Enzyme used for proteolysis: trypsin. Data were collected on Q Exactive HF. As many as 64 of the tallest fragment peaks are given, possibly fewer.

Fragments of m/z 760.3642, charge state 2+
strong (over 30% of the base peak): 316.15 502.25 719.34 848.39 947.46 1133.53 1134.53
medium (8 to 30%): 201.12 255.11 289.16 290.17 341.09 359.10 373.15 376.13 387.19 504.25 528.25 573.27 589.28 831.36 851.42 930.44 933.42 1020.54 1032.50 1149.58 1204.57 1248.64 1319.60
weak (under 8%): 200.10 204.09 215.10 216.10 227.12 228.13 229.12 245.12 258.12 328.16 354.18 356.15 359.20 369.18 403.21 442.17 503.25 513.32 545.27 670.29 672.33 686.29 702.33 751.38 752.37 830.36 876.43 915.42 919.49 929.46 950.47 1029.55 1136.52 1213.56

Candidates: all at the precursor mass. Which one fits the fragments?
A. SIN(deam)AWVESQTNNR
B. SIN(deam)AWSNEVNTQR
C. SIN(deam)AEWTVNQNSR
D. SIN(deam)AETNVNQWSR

Answer: A
Matched fragment ions of the b and y series: 13 for A, 8 for B, 7 for C and 6 for D.

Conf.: 99%
Peak annotations: 201.12 b2 | 216.10 SQ internal | 229.12 IN(deam) internal | 258.12 AW internal | 289.16 y2 | 316.15 b3 | 359.20 a4 | 369.18 b4-H2O | 373.15 N(deam)AW internal | 387.19 b4 | 403.21 y3 | 504.25 y4 | 545.27 a5 | 573.27 b5 | 719.34 y6 | 831.36 y7-NH3 | 848.39 y7 | 930.44 y8-NH3 | 947.46 y8 | 1133.53 y9 | 1134.53 y9 isotope | 1204.57 y10 | 1213.56 b11-H2O | 1319.60 y11